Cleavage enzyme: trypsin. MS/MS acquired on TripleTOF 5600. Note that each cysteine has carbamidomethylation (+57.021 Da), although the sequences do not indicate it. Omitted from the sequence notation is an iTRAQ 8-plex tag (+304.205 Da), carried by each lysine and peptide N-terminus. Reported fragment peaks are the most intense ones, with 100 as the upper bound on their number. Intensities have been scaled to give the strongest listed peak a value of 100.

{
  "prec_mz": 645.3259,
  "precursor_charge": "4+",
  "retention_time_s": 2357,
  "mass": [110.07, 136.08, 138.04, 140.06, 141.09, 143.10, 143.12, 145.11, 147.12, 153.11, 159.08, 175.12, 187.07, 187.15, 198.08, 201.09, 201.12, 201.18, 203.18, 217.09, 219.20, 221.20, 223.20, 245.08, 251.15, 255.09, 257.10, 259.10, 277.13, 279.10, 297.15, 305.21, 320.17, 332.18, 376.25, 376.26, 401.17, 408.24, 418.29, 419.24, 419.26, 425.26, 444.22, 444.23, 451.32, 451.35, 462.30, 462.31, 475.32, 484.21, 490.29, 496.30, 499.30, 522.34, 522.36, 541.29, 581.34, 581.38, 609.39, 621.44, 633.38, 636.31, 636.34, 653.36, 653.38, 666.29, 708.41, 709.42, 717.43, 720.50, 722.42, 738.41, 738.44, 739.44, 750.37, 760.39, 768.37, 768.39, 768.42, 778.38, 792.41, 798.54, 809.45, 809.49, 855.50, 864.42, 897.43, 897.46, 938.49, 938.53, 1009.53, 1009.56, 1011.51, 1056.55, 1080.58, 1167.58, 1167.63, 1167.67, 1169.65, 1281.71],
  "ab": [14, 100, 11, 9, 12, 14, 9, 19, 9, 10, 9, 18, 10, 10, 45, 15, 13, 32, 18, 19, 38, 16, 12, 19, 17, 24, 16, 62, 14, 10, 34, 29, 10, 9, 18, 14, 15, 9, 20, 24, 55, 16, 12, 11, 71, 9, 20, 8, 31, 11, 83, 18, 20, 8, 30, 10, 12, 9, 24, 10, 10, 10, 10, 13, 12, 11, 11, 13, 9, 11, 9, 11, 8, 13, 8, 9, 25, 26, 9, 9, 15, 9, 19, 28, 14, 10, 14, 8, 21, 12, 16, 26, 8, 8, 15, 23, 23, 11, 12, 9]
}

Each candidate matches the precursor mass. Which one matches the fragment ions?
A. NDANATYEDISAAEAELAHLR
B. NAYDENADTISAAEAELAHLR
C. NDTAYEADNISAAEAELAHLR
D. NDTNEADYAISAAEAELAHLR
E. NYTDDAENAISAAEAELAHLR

B fits best.

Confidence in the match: 99%
Fragment ions:
ion	m/z
imm. H	110.07
imm. Y	136.08
y1	175.12
whole tag	305.21
y3-NH3	408.24
b1	419.26
y3	425.26
a2	462.30
b2	490.29
y4	496.30
y5	609.39
b3-NH3	636.34
b3	653.36
y6	738.41
b4-H2O	750.37
b4	768.39
y7	809.45
b5	897.43
y8	938.49
y9	1009.53
y10	1080.58
y11	1167.63